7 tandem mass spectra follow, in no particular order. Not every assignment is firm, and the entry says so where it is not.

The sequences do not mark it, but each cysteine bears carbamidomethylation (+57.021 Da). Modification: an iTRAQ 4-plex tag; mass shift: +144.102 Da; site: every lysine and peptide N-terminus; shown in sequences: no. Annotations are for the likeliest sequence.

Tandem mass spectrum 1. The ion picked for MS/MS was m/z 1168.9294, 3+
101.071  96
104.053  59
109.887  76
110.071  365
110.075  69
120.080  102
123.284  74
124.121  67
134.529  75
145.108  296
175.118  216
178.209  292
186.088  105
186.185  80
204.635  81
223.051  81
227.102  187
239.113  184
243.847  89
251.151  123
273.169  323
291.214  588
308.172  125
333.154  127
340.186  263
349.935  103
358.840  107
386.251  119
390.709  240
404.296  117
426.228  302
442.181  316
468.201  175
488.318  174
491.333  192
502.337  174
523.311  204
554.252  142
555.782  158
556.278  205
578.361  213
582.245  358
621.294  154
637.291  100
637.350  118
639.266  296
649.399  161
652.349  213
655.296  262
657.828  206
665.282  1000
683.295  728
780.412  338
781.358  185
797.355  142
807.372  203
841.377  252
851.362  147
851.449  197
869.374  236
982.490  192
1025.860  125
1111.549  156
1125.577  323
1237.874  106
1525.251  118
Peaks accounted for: 291.214: y1 +K; 404.296: y2 +L; 491.333: y3 +S; 578.361: y4 +S; 649.399: y5 +A; 273.169: b1 +Q; 386.251: b2 +L; 523.311: b3 +H; 652.349: b4 +E; 780.412: b5 +Q; 390.709: b5^2; 851.449: b6 +A; 426.228: b6^2; 982.490: b7 +M; 555.782: b8^2 +Q; 657.828: b10^2 +FG; 333.154: internal-QFG; 101.071: Q immonium; 104.053: M immonium; 110.071: H immonium; 120.080: F immonium; 145.108: cleaved tag
Peptide: QLHEQAMQFGQLLTHLDTTQQMMASSLK via the M+1 peak, 98%

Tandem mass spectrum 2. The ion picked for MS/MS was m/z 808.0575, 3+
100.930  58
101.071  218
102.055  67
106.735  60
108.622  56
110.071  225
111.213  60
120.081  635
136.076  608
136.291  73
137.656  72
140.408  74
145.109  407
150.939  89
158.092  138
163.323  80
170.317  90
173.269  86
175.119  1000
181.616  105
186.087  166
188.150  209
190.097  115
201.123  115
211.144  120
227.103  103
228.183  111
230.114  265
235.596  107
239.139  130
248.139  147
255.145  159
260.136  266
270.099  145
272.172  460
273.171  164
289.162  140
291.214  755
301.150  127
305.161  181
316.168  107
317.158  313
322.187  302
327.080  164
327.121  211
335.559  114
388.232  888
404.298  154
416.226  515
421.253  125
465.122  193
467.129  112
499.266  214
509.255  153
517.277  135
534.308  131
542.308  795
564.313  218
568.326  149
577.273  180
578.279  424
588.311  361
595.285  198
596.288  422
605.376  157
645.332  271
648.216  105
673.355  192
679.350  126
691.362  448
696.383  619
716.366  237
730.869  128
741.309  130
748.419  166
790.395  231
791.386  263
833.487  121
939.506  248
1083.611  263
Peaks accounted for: 175.119: y1 +R; 322.187: y2 +F; 421.253: y3 +V; 568.326: y4 +F; 696.383: y5 +Q; 1083.611: y7 +KN(+0.98); 542.308: y7^2; 673.355: y9^2 +FD; 730.869: y10^2 +D; 260.136: b1 +D; 317.158: b2 +G; 416.226: b3 +V; 517.277: b4 +T; 645.332: b5 +Q; 716.366: b6 +A; 158.092: y1-NH3; 305.161: y2-NH3; 679.350: y5-NH3; 499.266: b4-H2O; 289.162: a2; 388.232: a3; 201.123: internal-VT; 230.114: internal-TQ; 301.150: internal-TQA; 101.071: Q immonium; 120.081: F immonium; 145.109: cleaved tag
Peptide: DGVTQAMDDFDKN(+0.98)QFVFR, 99%

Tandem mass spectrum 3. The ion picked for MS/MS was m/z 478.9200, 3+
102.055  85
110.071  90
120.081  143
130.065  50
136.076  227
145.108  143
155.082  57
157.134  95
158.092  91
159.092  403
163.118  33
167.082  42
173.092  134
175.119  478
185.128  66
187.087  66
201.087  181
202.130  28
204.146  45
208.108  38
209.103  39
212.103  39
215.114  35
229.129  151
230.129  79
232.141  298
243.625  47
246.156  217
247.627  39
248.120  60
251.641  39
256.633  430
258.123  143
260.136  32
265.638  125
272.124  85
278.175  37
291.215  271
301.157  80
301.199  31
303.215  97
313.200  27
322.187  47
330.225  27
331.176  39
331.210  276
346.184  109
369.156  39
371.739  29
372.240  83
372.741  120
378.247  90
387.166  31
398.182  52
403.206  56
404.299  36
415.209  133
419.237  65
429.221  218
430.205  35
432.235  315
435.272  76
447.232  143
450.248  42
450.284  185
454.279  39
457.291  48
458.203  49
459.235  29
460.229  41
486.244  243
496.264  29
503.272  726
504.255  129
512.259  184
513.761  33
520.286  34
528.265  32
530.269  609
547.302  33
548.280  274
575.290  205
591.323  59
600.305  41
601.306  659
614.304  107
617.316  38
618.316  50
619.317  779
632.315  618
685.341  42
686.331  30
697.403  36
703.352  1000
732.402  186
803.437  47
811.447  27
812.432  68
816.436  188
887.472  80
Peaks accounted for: 175.119: y1 +R; 246.156: y2 +A; 432.235: y3 +W; 503.272: y4 +A; 632.315: y5 +E; 703.352: y6 +A; 816.436: y7 +I; 887.472: y8 +A; 232.141: b1 +S; 346.184: b2 +N; 447.232: b3 +T; 548.280: b4 +T; 619.317: b5 +A; 732.402: b6 +I; 803.437: b7 +A; 158.092: y1-NH3; 229.129: y2-NH3; 415.209: y3-NH3; 208.108: y3-NH3^2; 486.244: y4-NH3; 243.625: y4-NH3^2; 614.304: y5-H2O; 685.341: y6-H2O; 686.331: y6-NH3; 429.221: b3-H2O; 430.205: b3-NH3; 530.269: b4-H2O; 601.306: b5-H2O; 204.146: a1; 419.237: a3; 520.286: a4; 591.323: a5; 155.082: internal-TA-H2O; 157.134: internal-AI-CO; 173.092: internal-TA; 185.128: internal-AI; 201.087: internal-AE; 230.129: internal-AW-CO; 258.123: internal-AW; 272.124: internal-AEA; 369.156: internal-EAW-H2O; 387.166: internal-EAW; 458.203: internal-AEAW; 102.055: E immonium; 159.092: W immonium; 145.108: cleaved tag
Peptide: SNTTAIAEAWAR, 99%

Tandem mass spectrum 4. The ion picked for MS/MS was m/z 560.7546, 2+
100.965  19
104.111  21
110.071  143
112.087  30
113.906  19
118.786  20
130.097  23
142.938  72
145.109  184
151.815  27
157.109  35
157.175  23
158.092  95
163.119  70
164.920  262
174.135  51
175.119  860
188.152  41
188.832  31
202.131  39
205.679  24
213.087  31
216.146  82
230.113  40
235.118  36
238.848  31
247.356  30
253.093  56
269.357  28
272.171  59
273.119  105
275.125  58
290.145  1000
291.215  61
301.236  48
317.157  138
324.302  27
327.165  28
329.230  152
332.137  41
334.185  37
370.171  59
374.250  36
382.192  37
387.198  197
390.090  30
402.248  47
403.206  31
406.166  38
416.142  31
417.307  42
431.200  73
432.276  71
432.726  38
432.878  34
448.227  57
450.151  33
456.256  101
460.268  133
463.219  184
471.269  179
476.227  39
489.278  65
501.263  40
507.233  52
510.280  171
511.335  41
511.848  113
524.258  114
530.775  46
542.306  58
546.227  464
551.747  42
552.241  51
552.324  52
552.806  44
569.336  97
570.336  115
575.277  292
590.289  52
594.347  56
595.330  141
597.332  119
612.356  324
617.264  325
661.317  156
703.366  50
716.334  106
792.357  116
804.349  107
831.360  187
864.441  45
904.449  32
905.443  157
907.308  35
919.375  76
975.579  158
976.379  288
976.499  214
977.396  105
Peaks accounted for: 175.119: y1 +R; 290.145: y2 +D; 575.277: y5 +AVD; 804.349: y7 +NN(+0.98); 919.375: y8 +D; 202.131: b1 +G; 317.157: b2 +D; 431.200: b3 +N; 546.227: b4 +N(+0.98); 617.264: b5 +A; 716.334: b6 +V; 831.360: b7 +D; 157.109: y1-H2O; 158.092: y1-NH3; 273.119: y2-NH3; 174.135: a1; 403.206: a3; 551.747: prec-H2O^2; 552.241: prec-NH3^2; 416.142: internal-DNN(+0.98)A; 112.087: R-NH3 immonium; 145.109: cleaved tag
Peptide: GDNN(+0.98)AVDDR, 99%

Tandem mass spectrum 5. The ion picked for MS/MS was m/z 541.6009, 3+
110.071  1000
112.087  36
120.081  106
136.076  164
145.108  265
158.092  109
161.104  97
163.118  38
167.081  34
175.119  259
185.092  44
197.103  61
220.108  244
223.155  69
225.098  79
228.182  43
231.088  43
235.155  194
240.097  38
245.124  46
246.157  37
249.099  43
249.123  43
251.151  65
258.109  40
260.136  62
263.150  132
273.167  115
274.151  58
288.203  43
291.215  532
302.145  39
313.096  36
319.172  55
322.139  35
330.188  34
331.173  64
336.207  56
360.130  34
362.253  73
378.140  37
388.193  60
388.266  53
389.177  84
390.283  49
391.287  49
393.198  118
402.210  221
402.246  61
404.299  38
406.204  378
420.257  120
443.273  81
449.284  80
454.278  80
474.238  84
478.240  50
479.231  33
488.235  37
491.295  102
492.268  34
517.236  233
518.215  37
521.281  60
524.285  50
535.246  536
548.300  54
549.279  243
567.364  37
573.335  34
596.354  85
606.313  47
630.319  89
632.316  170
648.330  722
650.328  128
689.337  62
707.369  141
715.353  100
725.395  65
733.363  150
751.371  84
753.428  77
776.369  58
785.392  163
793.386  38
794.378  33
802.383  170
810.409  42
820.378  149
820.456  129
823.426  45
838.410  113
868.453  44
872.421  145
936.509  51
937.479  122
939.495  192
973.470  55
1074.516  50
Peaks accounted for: 175.119: y1 +R; 319.172: y3 +GS; 406.204: y4 +S; 535.246: y5 +E; 648.330: y6 +L; 785.392: y7 +H; 393.198: y7^2; 872.421: y8 +S; 973.470: y9 +T; 1074.516: y10 +T; 273.167: b1 +Q; 402.210: b2 +E; 549.279: b3 +F; 650.328: b4 +T; 751.371: b5 +T; 838.410: b6 +S; 488.235: b7^2 +H; 158.092: y1-NH3; 245.124: y2-NH3; 302.145: y3-NH3; 388.193: y4-H2O; 389.177: y4-NH3; 517.236: y5-H2O; 518.215: y5-NH3; 630.319: y6-H2O; 632.316: b4-H2O; 733.363: b5-H2O; 479.231: b7-H2O^2; 521.281: a3; 810.409: a6; 197.103: internal-SH-CO; 223.155: internal-HL-CO; 225.098: internal-SH; 249.123: internal-FT; 251.151: internal-HL; 110.071: H immonium; 112.087: R-NH3 immonium; 120.081: F immonium; 145.108: cleaved tag
Peptide: QEFTTSHLESGSR, 99%

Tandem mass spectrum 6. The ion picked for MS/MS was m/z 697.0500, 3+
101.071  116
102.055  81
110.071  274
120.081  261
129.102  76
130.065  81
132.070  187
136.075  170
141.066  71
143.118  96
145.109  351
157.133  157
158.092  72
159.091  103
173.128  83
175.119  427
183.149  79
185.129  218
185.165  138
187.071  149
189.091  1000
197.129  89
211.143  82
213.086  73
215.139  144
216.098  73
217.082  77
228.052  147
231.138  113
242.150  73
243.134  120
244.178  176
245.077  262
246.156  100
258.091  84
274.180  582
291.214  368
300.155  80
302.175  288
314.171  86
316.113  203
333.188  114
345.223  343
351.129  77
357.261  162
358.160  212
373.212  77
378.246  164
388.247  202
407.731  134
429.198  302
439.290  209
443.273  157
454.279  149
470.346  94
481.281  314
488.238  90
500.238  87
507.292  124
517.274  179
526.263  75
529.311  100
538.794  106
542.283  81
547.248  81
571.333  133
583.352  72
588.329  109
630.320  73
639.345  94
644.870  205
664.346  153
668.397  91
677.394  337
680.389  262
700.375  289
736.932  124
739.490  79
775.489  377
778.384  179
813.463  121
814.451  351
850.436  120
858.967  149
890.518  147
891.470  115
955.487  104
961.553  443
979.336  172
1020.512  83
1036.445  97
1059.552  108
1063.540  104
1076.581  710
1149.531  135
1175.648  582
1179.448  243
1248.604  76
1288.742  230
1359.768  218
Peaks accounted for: 291.214: y1 +K; 378.246: y2 +S; 507.292: y3 +E; 677.394: y5 +GI; 814.451: y6 +H; 407.731: y6^2; 244.178: b1 +V; 357.261: b2 +L; 470.346: b3 +I; 302.175: y4-NH3^2; 739.490: b6-H2O; 101.071: Q immonium; 102.055: E immonium; 110.071: H immonium; 145.109: cleaved tag
Peptide: VLISSLQDCLHGIESK via the M+2 peak, 70%; or VLISSLQ(+0.98)DCLHGIESK via the M+1 peak, 10%; or another sequence or form, 20%

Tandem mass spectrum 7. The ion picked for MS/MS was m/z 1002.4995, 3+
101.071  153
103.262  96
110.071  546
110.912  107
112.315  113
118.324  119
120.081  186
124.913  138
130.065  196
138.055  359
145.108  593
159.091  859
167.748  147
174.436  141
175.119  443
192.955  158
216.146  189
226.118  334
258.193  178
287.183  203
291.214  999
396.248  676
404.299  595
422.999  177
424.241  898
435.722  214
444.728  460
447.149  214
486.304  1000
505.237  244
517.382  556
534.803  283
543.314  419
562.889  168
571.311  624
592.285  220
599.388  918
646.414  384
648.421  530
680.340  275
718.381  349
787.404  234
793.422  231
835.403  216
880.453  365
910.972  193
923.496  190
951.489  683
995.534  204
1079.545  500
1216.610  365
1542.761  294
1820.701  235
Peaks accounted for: 175.119: y1 +R; 680.340: y6; 793.422: y7 +I; 880.453: y8 +S; 951.489: y9 +A; 1079.545: y10 +Q; 1216.610: y11 +H; 1542.761: y14 +PQT; 216.146: b1 +A; 287.183: b2 +A; 424.241: b3 +H; 571.311: b4 +F; 718.381: b5 +F; 787.404: b6-H2O; 444.728: b7-H2O^2; 396.248: a3; 543.314: a4; 226.118: internal-PQ; 592.285: internal-PQTHQ; 101.071: Q immonium; 110.071: H immonium; 120.081: F immonium; 159.091: W immonium; 145.108: cleaved tag
Peptide: AAHFFSTLQEWPQTHQASISYTGPR via the M+1 peak, 98%

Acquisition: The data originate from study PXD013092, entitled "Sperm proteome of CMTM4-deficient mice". Taxon: Mus musculus. Conditions of this sample: material: sperm; itraq mix: Cmtm4 knockout and wild type. Protease for the digest: trypsin. The mass spectrometer used for acquisition was Q Exactive.